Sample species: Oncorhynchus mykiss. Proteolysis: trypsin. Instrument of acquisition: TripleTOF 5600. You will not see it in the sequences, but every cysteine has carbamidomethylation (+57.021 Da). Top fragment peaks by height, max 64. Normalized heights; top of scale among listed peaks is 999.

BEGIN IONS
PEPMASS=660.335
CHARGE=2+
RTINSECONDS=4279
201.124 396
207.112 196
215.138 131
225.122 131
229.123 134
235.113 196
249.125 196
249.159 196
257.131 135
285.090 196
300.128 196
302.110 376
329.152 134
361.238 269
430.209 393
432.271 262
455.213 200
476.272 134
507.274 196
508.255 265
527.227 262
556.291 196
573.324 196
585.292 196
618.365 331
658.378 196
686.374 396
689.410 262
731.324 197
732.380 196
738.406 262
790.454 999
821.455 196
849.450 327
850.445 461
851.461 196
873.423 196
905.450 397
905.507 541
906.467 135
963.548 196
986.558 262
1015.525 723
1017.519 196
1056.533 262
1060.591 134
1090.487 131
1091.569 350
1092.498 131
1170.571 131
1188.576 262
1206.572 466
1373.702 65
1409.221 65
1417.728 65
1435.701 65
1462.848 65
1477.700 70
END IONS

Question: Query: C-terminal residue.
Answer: Lysine (K)

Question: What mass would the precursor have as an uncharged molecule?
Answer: Neutral mass: 1318.655 Da; formula: (m/z − 1.00728) × 2.

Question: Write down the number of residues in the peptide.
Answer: A total of 11 residues.

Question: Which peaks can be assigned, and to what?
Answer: {"201.124": "a2", "229.123": "b2", "361.238": "y3", "430.209": "internal TAWA", "618.365": "y5", "689.410": "y6", "790.454": "y7", "1091.569": "y9", "1188.576": "y10-H2O", "1206.572": "y10"}

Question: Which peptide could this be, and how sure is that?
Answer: LDWDTAWAITK [0.99]

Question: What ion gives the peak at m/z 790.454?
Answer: The identity of the m/z 790.454 peak is y7: the last 7 residues (TAWAITK), charge 1+.

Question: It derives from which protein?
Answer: Alpha-1,4 glucan phosphorylase (A0A8K9UXS9), residues 594 to 604; number of other genes with the same peptide: 18.

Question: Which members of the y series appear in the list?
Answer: y3, y5, y6, y7, y9 and y10.

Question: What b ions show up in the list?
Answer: b2.